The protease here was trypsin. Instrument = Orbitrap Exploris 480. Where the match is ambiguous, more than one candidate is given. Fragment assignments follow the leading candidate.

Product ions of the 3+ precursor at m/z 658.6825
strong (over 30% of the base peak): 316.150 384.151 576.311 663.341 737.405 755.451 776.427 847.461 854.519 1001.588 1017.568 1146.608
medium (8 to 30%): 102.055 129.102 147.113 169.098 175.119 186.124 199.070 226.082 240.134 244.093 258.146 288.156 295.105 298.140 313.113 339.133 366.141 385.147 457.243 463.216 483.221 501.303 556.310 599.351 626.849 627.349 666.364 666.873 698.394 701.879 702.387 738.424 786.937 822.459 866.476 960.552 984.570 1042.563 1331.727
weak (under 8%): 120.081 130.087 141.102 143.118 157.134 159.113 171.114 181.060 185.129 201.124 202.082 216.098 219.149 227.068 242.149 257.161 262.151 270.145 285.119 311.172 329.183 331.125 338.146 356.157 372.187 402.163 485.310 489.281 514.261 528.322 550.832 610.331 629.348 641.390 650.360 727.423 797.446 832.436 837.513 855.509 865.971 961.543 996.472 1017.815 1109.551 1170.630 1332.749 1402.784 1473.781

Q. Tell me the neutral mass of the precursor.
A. Mass (neutral) 1973.026 Da, computed as (m/z − 1.00728) × 3.

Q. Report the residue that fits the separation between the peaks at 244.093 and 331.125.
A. Taking the difference yields 87.032, in agreement with serine (S), residue mass 87.032.

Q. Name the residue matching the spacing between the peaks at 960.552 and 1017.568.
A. The residue matching the gap of 57.016 is glycine (G), residue mass 57.021.

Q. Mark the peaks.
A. y(1) 175.12 | y(2) 262.15 | y(4) 489.28 | y(5) 576.31 | y(6) 663.34 | y(7) 776.43 | y(8) 847.46 | y(9) 960.55 | y(10) 1017.57 | y(11) 1146.61 | y(12) 1331.73 | y(12)++ 666.36 | y(13)++ 701.88 | y(14) 1473.78 | y(14)++ 737.41 | y(15)++ 786.94 | y(16)++ 822.46 | y(17)++ 865.97 | b(2) 244.09 | b(3) 331.13 | b(4) 402.16 | b(2)-H2O 226.08 | b(2)-NH3 227.07 | b(3)-H2O 313.11 | b(4)-H2O 384.15 | b(5)-H2O 483.22 | b(10)-H2O 996.47 | b(11)-H2O 1109.55 | a(1) 102.06 | a(2) 216.10 | internal AV-CO 143.12 | internal LA-CO 157.13 | internal AV 171.11 | internal LA 185.13 | internal LS 201.12 | internal NS 202.08 | internal SAV-H2O 240.13 | internal AVA 242.15 | internal AK[Carbamidomethyl] 257.16 | internal SAV 258.15 | internal LSS-H2O 270.15 | internal LSS 288.16 | internal SAVA 329.18 | internal K[Carbamidomethyl]EG 372.19 | internal AAK[Carbamidomethyl]E 457.24 | y(13)++ iso1 702.39 | y(17)++ iso1 866.48

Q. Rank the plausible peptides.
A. ENSAVAAK[Carbamidomethyl]EGLALSSNISR
Estimated confidence: good, 90%
Alternatives: nothing close

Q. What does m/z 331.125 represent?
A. m/z 331.125: b(3), the first 3 residues (ENS), charge 1+.

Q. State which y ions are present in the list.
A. y1, y2, y4, y5, y6, y7, y8, y9, y10, y11, y12, y13, y14, y15, y16 and y17.

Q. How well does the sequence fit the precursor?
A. The deviation from the calculated m/z of 658.6799 is +4.0 ppm.

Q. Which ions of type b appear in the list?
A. b2, b3 and b4.